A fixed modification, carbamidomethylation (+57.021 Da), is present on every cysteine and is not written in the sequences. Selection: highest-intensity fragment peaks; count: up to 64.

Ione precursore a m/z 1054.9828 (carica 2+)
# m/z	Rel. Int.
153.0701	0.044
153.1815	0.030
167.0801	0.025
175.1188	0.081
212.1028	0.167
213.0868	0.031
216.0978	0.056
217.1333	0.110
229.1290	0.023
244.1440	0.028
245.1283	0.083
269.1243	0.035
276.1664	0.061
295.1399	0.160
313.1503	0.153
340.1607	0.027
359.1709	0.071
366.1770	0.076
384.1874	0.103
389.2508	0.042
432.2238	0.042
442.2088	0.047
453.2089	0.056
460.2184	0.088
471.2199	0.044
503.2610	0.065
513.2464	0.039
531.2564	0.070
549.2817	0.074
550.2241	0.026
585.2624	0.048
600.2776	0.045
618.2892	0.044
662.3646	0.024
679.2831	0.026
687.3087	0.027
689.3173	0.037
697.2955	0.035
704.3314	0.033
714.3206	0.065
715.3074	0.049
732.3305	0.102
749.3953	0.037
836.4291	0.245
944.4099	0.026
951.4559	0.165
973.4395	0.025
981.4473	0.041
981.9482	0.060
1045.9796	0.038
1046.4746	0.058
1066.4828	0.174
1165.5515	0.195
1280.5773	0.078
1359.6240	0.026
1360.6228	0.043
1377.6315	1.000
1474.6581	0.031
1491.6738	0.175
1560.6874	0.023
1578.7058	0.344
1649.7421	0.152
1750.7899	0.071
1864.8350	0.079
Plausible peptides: {"FPNTASNPDVDDSSLCITR": "near certain, 99%"}
Precursor mass error: +1.4 ppm | Matched intensity: 91% | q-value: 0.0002 | Precursor neutral mass: 2107.951 Da | Residues the ladder does not order: none
Peaks accounted for:
y1 +R: 175.1188
y2 +T: 276.1664
y3 +I: 389.2508
y4 +C: 549.2817
y5 +L: 662.3646
y6 +S: 749.3953
y7 +S: 836.4291
y8 +D: 951.4559
y9 +D: 1066.4828
y10 +V: 1165.5515
y11 +D: 1280.5773
y12 +P: 1377.6315
y12^2+: 689.3173
y13 +N: 1491.6738
y14 +S: 1578.7058
y15 +A: 1649.7421
y16 +T: 1750.7899
y17 +N: 1864.8350
y18^2+ +P: 981.4473
b2 +FP: 245.1283
b3 +N: 359.1709
b4 +T: 460.2184
b5 +A: 531.2564
b6 +S: 618.2892
b7 +N: 732.3305
b9 +PD: 944.4099
b15: 1560.6874
y12-H2O: 1359.6240
y13-NH3: 1474.6581
b4-H2O: 442.2088
b5-H2O: 513.2464
b6-H2O: 600.2776
b7-H2O: 714.3206
b7-NH3: 715.3074
a2: 217.1333
a4: 432.2238
a5: 503.2610
a7: 704.3314
p-H2O^2+: 1045.9796
p-NH3^2+: 1046.4746
internal PN: 212.1028
internal PD: 213.0868
internal NT: 216.0978
internal PNT-H2O: 295.1399
internal PNT: 313.1503
internal PNTA: 384.1874
internal PNTAS: 471.2199
internal PNTASN: 585.2624
y18^2+ M+1: 981.9482
y12-H2O M+1: 1360.6228

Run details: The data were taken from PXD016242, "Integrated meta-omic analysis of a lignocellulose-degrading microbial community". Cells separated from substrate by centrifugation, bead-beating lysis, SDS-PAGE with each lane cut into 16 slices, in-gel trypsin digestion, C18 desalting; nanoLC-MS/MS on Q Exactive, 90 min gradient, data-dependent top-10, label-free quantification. Sample details: organism: SEM1b microbial consortium (Ruminiclostridium thermocellum, Coprothermobacter proteolyticus, Methanothermobacter thermautotrophicus and others); material: cells from culture; medium: spruce cellulose medium; time: 23 h. The digesting enzyme was trypsin. Mass spectrometer Q Exactive, fragmentation HCD.